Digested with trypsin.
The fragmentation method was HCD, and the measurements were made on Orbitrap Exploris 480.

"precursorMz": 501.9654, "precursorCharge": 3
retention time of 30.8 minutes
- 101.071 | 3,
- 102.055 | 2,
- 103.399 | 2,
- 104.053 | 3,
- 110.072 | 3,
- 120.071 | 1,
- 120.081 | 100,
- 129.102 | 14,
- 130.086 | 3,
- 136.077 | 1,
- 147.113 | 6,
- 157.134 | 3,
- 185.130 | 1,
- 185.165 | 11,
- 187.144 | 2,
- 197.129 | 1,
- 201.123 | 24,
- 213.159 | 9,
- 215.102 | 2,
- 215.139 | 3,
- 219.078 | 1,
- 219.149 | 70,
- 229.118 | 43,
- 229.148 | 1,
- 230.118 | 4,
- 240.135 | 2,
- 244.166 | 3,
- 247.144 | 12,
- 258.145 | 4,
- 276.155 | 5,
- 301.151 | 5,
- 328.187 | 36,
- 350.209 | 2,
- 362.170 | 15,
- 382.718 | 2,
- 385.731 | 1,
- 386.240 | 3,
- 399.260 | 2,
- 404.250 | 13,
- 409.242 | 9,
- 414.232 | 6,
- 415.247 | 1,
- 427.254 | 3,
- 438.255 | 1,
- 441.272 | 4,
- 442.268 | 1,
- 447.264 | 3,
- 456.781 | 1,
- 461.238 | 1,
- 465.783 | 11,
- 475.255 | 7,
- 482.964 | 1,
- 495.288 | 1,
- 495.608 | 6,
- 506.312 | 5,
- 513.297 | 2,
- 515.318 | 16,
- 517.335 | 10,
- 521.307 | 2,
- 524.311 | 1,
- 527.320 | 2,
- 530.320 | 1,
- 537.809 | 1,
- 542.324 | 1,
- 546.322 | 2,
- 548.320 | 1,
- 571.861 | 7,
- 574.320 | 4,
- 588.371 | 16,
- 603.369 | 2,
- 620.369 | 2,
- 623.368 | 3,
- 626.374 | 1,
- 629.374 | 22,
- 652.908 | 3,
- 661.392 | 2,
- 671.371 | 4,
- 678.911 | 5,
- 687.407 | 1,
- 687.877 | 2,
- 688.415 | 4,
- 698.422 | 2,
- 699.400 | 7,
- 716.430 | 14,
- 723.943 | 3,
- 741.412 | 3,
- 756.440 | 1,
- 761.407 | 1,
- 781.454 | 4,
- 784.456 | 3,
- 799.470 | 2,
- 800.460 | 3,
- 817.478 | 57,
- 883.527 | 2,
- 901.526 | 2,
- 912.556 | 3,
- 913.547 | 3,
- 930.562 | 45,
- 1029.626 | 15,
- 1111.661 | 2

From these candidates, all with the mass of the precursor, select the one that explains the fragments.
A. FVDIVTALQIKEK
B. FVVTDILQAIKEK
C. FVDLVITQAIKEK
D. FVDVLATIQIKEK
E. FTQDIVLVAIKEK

Pick C, FVDLVITQAIKEK. Ion matches (b and y): 15 for A, 10 for B, 20 for C, 13 for D and 6 for E.

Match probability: 0.99
Interpreted peaks:
101.071 immonium Q
102.055 immonium E
120.081 immonium F
129.102 y1-H2O
130.086 y1-NH3
147.113 y1
157.134 int AI-CO
185.130 int AI
185.165 int LV-CO
187.144 int IT-CO
197.129 int IT-H2O
201.123 int DL-CO
213.159 int LV
215.102 int VD
215.139 int IT
219.149 a2
229.118 int DL
247.144 b2
258.145 y2-H2O
276.155 y2
301.151 int TQA
328.187 int VDL
350.209 y6-NH3^2
362.170 b3
386.240 y3-H2O
404.250 y3
409.242 y7^2
414.232 int ITQA
427.254 int VDLV
441.272 int DLVI
442.268 int VITQ
456.781 y8-H2O^2
465.783 y8^2
475.255 b4
506.312 y9-H2O^2
515.318 y9^2
517.335 y4
571.861 y10^2
574.320 b5
588.371 y5
620.369 y11-H2O^2
629.374 y11^2
678.911 y12^2
687.407 b6
698.422 y6-H2O
699.400 y6-NH3
716.430 y6
799.470 y7-H2O
817.478 y7
912.556 y8-H2O
930.562 y8
1029.626 y9